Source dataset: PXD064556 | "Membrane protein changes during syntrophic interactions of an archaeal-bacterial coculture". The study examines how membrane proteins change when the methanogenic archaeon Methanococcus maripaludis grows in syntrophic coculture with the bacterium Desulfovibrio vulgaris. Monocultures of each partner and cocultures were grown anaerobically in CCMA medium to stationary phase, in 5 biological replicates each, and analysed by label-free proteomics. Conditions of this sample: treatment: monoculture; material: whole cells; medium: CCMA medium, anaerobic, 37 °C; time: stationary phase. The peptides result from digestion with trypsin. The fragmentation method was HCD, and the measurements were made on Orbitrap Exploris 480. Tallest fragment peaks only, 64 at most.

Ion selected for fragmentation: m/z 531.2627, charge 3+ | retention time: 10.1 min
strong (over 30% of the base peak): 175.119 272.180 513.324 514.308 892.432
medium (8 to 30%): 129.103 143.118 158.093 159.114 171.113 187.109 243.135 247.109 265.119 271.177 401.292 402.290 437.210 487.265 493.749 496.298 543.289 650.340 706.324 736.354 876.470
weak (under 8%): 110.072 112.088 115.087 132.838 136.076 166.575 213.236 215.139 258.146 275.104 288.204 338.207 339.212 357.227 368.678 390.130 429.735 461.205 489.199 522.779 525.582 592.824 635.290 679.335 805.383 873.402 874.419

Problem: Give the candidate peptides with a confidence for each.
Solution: EYDVVIHGHTHER, very strong

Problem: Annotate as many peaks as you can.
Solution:
imm H: 110.07
imm R-NH3: 112.09
imm Y: 136.08
y1-NH3: 158.09
y1: 175.12
a2: 265.12
b2-H2O: 275.10
y6^2+: 368.68
b3-H2O: 390.13
y7^2+: 437.21
b4-H2O: 489.20
y8^2+: 493.75
precursor-NH3^3+: 525.58
y9^2+: 543.29
y10^2+: 592.82
y11^2+: 650.34
y5: 679.34
y6: 736.35
y7: 873.40